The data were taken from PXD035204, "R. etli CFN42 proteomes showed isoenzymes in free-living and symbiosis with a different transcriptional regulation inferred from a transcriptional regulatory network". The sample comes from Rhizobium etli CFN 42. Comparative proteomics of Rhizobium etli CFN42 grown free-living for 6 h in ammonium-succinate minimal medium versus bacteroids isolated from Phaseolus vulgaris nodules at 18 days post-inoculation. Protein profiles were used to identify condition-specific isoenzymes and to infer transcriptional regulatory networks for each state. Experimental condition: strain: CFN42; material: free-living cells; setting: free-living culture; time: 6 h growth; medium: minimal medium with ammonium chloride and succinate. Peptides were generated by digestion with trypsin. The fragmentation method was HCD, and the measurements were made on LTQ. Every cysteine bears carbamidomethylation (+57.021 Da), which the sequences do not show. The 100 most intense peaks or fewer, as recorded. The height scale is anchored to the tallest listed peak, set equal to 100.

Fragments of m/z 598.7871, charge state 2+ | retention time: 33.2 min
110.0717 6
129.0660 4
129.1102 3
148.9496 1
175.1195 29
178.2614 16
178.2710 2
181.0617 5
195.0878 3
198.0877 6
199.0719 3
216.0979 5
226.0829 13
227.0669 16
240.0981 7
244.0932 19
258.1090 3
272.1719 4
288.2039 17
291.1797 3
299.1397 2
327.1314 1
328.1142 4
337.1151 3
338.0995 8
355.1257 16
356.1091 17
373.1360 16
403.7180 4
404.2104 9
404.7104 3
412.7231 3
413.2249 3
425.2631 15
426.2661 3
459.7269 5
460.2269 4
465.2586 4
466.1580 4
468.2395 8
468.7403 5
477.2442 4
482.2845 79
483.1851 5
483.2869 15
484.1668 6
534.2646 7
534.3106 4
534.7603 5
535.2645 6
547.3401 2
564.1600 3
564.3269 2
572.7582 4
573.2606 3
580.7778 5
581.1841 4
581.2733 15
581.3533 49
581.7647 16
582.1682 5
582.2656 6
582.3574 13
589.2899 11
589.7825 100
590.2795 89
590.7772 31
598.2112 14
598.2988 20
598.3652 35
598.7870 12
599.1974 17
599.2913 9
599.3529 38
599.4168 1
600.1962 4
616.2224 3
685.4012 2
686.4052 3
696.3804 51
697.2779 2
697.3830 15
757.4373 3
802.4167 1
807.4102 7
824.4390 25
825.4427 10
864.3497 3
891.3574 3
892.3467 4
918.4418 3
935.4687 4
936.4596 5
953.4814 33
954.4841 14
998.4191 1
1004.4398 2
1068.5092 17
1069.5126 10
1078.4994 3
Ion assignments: immonium H = 110.0717; y1 = 175.1195; GH internal = 195.0878; a2 = 216.0979; b2-H2O = 226.0829; b2-NH3 = 227.0669; EQ-H2O internal = 240.0981; b2 = 244.0932; EQ internal = 258.1090; y2 = 288.2039; y5 2+ = 291.1797; b3-H2O = 355.1257; b3-NH3 = 356.1091; b3 = 373.1360; y7-H2O 2+ = 403.7180; y7-NH3 2+ = 404.2104; y7-NH3 2+ isotope = 404.7104; y7 2+ = 412.7231; y7 2+ isotope = 413.2249; y3 = 425.2631; y3 isotope = 426.2661; y4-NH3 = 465.2586; y8-H2O 2+ = 468.2395; y8-H2O 2+ isotope = 468.7403; y8 2+ = 477.2442; y4 = 482.2845; b4-H2O = 483.1851; y4 isotope = 483.2869; b4-NH3 = 484.1668; y5-NH3 = 564.3269; y5 = 581.3533; parent-H2O 2+ = 589.7825; parent-H2O 2+ isotope = 590.2795; parent-H2O 2+ 2nd isotope = 590.7772; parent 2+ = 598.7870; parent 2+ isotope = 599.2913; b5 = 616.2224; y6 = 696.3804; b6-H2O = 697.2779; y6 isotope = 697.3830; y7-NH3 = 807.4102; y7 = 824.4390; y7 isotope = 825.4427; b8-H2O = 891.3574; b8-NH3 = 892.3467; y8-H2O = 935.4687; y8-NH3 = 936.4596; y8 = 953.4814; y8 isotope = 954.4841; b9-H2O = 1004.4398; y9 = 1068.5092; y9 isotope = 1069.5126
Peptide call: QDEQDVGHIR (99%)
Formula: C48H77N17O19 | Explained intensity: 72% | Cleavages seen: 9 of 9 | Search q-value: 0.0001 | Stretches of unproven order: none